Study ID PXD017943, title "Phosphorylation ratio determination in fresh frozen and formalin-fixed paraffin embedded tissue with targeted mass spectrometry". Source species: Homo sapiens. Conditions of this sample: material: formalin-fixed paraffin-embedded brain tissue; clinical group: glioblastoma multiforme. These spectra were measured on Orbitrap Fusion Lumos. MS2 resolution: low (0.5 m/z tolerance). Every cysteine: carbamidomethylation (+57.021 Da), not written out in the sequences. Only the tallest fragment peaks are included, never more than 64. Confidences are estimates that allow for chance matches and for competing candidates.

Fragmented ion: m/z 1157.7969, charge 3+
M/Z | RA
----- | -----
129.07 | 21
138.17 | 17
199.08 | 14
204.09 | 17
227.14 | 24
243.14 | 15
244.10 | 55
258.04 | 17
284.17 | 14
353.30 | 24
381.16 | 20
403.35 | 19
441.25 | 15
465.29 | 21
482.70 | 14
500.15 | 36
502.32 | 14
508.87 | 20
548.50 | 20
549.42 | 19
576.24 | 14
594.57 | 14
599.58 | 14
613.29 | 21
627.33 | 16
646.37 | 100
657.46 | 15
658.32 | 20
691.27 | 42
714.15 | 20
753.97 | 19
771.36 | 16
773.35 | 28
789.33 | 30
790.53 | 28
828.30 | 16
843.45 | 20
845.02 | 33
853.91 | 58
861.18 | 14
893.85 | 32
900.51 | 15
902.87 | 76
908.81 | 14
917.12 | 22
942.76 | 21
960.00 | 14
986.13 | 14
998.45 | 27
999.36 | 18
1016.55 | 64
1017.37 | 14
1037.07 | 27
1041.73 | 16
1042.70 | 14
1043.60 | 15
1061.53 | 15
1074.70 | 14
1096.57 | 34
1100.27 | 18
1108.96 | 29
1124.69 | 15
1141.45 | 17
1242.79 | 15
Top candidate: unknown
Measured neutral mass: 3470.369 Da